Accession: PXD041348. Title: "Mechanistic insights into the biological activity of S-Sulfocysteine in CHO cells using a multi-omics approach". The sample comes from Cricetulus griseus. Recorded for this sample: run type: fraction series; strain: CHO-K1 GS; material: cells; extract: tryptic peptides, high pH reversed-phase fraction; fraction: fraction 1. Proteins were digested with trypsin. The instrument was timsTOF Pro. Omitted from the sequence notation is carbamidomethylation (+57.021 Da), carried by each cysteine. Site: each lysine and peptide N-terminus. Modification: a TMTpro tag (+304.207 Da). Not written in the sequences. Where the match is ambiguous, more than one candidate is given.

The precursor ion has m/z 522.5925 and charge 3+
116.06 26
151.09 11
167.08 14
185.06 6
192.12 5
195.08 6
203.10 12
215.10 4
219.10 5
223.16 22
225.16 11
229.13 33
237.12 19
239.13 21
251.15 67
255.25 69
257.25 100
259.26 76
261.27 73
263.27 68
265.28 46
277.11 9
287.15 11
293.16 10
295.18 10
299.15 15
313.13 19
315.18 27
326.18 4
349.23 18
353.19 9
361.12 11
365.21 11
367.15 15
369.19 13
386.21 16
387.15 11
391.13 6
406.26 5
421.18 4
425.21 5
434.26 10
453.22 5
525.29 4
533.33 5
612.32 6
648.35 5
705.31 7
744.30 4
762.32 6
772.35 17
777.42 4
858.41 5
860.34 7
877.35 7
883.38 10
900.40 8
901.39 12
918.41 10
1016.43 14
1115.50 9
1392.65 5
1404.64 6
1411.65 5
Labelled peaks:
386.21 y3
315.18 y5²⁺
918.41 y7
434.26 b1
533.33 b2
648.35 b3
369.19 y3-NH3
525.29 y4-NH3
612.32 y5-NH3
772.35 y6-NH3
900.40 y7-H2O
901.39 y7-NH3
1016.43 y8-NH3
1115.50 y9-NH3
406.26 a1
ID: EVDECSRPNR (prob. 90%)
Modified residues: only the fixed ones
Matched intensity: 15%
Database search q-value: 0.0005
Residues whose order the peaks leave open: E4-C5, S6-R7, P8-R10